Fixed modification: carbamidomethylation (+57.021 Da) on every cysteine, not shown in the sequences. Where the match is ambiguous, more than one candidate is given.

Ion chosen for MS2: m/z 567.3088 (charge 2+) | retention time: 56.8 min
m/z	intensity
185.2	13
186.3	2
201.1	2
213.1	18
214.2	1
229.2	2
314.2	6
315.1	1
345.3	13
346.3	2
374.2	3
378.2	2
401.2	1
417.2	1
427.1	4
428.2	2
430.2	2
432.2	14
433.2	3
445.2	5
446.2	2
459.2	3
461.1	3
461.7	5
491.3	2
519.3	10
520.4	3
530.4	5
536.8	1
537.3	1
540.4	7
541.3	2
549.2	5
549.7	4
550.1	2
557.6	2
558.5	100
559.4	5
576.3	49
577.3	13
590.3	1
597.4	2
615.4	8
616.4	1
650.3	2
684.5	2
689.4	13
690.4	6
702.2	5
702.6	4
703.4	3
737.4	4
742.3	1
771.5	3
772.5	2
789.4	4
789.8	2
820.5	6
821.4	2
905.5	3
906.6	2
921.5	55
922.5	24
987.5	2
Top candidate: LVTMLGSSPTK (prob. 0.90)
PTMs: none
Formula: C49H88N12O16S
Calculated monoisotopic mass: 1132.6162 Da
Intensity explained: 84%
Bond coverage: 8 of 10
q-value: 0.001
Organism: Prymnesium parvum
Observed mass: 1132.603 Da
Residues the ladder does not order: L1-V2, P9-T10
Ion assignments:
p-H2O++	558.5
y9	921.5
y6	576.3
y9 13C	922.5
b2	213.1
y4	432.2
y6 13C	577.3
y3	345.3
a2	185.2
y7	689.4
y5	519.3
b6	615.4
b5-H2O	540.4
y8	820.5
y7 13C	690.4
b3	314.2
b4	445.2
a5	530.4
b7	702.2
b4-H2O	427.1
b8	789.4
b8-H2O	771.5
y4 13C	433.2
y5 13C	520.4
b5-H2O 13C	541.3
b7-H2O	684.5
b10	987.5
y8 13C	821.4
b4-H2O 13C	428.2
b8-H2O 13C	772.5
b4 13C	446.2
b6 13C	616.4

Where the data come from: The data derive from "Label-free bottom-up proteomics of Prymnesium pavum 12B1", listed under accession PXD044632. The sample analysed here came from Prymnesium parvum. Conditions of this sample: strain: 12B1; material: lyophilized cell pellet; extract: tryptic peptides (urea/SDS lysate). Digestion: trypsin. Run on Orbitrap Fusion, fragmented with CID. Low-resolution MS/MS; allow 0.5 m/z on fragment masses.